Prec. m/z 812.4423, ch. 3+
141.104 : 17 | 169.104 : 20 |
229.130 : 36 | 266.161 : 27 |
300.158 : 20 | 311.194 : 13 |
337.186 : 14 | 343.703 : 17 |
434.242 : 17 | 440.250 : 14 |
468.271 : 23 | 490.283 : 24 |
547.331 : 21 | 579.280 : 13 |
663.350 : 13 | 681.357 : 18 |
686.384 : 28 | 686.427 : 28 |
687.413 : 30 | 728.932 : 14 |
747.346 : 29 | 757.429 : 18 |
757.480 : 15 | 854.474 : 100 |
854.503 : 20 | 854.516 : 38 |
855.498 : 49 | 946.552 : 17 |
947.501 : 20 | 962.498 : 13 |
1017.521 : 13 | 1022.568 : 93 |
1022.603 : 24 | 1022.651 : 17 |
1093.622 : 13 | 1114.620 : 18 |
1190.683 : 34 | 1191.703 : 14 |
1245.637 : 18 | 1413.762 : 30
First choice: VEAPAAKPESPPAPAPAPAPVPAFR, strong
Modifications: none
Formula: C113H175N29O31
Theoretical neutral mass: 2434.3009 Da
Error: +1.7 ppm
Explained intensity: 50%
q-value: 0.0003
Ions assigned:
m/z 300.16: b3+
m/z 337.19: internal PAPA
m/z 343.70: y6++
m/z 434.24: internal PPAPA
m/z 490.28: y4+
m/z 547.33: y11++
m/z 579.28: b12-NH3++
m/z 663.35: b14-NH3++
m/z 686.38: y6+
m/z 757.43: y7+
m/z 854.47: y8+
m/z 962.50: b10-H2O+
m/z 1022.57: y10+
m/z 1093.62: y11+
m/z 1190.68: y12+
m/z 1191.70: y12+ 13C
m/z 1245.64: b13+
m/z 1413.76: b15+

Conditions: Species in the dataset: Arabidopsis thaliana and Zea mays. Digested with trypsin. Measured on TripleTOF 5600.